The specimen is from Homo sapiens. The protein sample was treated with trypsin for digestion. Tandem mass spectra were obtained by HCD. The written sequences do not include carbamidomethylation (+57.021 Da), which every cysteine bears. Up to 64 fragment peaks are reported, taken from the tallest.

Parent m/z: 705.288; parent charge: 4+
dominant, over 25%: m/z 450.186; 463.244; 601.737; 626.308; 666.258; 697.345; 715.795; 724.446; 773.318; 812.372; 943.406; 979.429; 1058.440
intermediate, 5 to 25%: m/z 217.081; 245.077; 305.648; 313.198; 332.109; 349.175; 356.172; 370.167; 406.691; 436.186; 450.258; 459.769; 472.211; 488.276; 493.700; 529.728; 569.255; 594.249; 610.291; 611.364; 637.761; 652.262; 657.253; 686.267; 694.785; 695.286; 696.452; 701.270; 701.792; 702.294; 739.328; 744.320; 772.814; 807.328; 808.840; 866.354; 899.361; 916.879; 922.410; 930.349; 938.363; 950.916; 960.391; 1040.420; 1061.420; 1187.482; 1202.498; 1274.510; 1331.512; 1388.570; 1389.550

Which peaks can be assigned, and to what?
217.081 = internal TD, 245.077 = internal DE, 305.648 = b5^2, 313.198 = b3, 332.109 = internal SED, 349.175 = y5^2, 370.167 = b6^2, 406.691 = y6^2, 450.186 = b7^2, 450.258 = b4, 463.244 = y3, 472.211 = y7^2, 493.700 = b8^2, 529.728 = y8^2, 594.249 = y9^2, 601.737 = b10^2, 610.291 = b5, 626.308 = y4, 637.761 = y10^2, 657.253 = b11-H2O^2, 666.258 = b11^2, 686.267 = y11-NH3^2, 694.785 = y11^2, 695.286 = y11^2 13C, 697.345 = y5, 715.795 = b12^2, 739.328 = b6, 744.320 = y12^2, 772.814 = b13^2, 773.318 = b13^2 13C, 807.328 = b14-H2O^2, 808.840 = y13^2, 812.372 = y6, 866.354 = y14^2, 899.361 = b7, 916.879 = y15^2, 938.363 = b16^2, 943.406 = y7, 960.391 = y16^2, 1040.420 = y17^2, 1058.440 = y8, 1187.482 = y9, 1274.510 = y10, 1331.512 = b11, 1388.570 = y11

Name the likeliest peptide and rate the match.
VGRHCECSTDEVNSEDMDAYCRK (prob. 0.99)

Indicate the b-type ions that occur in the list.
b3, b4, b5, b6, b7, b8, b10, b11, b12, b13 and b16.